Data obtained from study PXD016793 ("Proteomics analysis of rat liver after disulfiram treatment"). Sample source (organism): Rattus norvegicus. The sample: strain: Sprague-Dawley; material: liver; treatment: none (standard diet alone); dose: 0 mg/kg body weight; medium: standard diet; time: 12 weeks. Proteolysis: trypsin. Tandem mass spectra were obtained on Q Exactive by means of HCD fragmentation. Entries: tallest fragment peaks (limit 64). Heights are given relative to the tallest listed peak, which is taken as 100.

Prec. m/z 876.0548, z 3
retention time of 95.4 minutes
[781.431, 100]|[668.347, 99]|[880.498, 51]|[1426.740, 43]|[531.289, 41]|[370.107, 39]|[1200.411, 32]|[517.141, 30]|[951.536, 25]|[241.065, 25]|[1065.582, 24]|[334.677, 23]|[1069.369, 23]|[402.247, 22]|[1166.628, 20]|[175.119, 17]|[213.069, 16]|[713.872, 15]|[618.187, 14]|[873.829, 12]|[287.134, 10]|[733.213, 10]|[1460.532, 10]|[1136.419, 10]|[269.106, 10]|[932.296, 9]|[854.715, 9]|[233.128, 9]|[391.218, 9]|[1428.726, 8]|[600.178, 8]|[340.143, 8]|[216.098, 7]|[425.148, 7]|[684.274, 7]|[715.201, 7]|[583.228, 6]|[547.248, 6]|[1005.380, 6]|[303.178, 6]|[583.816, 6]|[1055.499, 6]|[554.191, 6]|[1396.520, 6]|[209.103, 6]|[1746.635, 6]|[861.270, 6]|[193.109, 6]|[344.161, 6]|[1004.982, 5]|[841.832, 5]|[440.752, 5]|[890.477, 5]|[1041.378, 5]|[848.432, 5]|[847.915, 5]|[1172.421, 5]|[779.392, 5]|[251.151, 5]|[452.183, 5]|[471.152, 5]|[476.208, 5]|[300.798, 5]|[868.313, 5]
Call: C[Pyro-carbamidomethyl]PEM[Oxidation]TDQAHMPYTNAVIHEVQR, 75%
Measured neutral mass: 2625.143 Da
Fragment assignments: 781.43 -> y6, 668.35 -> y5, 880.50 -> y7, 1426.74 -> y12, 531.29 -> y4, 370.11 -> b3, 1200.41 -> b10, 517.14 -> b4, 951.54 -> y8, 241.07 -> b2, 1065.58 -> y9, 334.68 -> y5^2+, 1069.37 -> b9, 402.25 -> y3, 1166.63 -> y10, 175.12 -> y1, 213.07 -> a2, 713.87 -> y12^2+, 618.19 -> b5, 873.83 -> b15^2+, 287.13 -> internal TNA, 733.21 -> b6, 1460.53 -> b12, 1136.42 -> b10-CH4SO, 269.11 -> internal HM, 854.72 -> precursor-CH4SO^3+, 391.22 -> y6^2+, 600.18 -> b5-H2O, 340.14 -> internal AHM, 216.10 -> internal TN, 715.20 -> b6-H2O, 547.25 -> internal PYTNA, 303.18 -> y2, 583.82 -> y10^2+, 1055.50 -> y18^2+, 554.19 -> b5-CH4SO, 1396.52 -> b12-CH4SO, 209.10 -> internal AH, 1746.64 -> b15, 861.27 -> b7, 1004.98 -> y17^2+, 440.75 -> y7^2+, 1041.38 -> a9, 847.92 -> y14^2+, 1172.42 -> a10, 779.39 -> y13^2+, 251.15 -> internal IH, 868.31 -> b8-CH4SO